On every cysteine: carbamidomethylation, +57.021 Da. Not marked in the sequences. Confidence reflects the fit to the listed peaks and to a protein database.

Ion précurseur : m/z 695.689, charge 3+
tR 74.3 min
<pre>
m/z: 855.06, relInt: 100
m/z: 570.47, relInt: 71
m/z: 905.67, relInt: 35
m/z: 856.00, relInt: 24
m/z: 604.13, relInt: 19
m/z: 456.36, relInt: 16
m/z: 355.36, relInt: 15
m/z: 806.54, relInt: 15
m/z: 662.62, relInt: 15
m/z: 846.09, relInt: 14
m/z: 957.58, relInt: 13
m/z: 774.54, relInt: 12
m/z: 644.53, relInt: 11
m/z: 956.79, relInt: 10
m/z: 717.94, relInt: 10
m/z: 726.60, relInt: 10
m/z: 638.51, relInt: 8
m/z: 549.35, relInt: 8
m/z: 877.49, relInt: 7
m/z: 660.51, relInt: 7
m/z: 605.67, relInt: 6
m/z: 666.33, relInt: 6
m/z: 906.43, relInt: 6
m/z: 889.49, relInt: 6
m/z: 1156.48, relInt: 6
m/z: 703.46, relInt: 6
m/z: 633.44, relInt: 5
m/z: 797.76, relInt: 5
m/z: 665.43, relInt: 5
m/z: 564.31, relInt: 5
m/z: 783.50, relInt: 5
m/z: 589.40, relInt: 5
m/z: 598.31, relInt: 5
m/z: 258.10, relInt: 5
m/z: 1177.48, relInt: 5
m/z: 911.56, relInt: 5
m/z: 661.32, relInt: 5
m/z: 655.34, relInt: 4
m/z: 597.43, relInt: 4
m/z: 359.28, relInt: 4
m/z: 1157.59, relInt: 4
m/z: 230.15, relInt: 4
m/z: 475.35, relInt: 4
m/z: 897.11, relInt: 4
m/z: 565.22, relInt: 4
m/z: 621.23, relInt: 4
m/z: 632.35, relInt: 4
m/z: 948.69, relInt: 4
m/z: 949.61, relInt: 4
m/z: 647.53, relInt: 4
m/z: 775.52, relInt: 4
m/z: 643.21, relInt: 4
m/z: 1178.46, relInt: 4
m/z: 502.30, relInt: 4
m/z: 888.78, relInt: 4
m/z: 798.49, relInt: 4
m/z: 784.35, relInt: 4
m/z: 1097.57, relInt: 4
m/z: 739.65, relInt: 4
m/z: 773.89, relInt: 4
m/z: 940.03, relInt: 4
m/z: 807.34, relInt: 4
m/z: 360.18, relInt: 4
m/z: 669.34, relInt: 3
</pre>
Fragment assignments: 502.30 [y4] | 589.40 [y5] | 703.46 [y6] | 774.54 [y7] | 911.56 [y8] | 1097.57 [y10] | 549.35 [y10 2+] | 662.62 [y12 2+] | 726.60 [y13 2+] | 806.54 [y14 2+] | 855.06 [y15 2+] | 570.47 [y15 3+] | 905.67 [y16 2+] | 604.13 [y16 3+] | 644.53 [b17 3+] | 846.09 [y15-H2O 2+] | 258.10 [b2-H2O] | 456.36 [y8 2+ or b4-H2O] | 775.52 [y7 isotope]
Rank 1: QFTPCQLLADHANSPNK(+8.01)K(+8.01)
How sure: almost certain, 99%
Bond coverage: 12 of 17 | Organism: Homo sapiens | Residues the ladder does not order: Q1-F2, A9-D10, P15-K17

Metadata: Biological source: Homo sapiens. SILAC-labelled (light/medium/heavy) RPE-1 cells lysed in NP40 buffer; GFP nanotrap immunoisolation; pooled beads eluted in LDS buffer; SDS-PAGE separation; LC-MS/MS on LTQ Orbitrap Velos. Conditions of this sample: strain: RPE-1; material: cell lysate; extract: GFP nanotrap immunoprecipitation; silac channels: GFP (light), GFP-SNX3 (medium), GFP-SNX12 (heavy). Digestion was done with trypsin. The fragmentation method was CID, and the measurements were made on LTQ Orbitrap Velos. Fragments were measured at unit resolution, so match them within 0.5 m/z.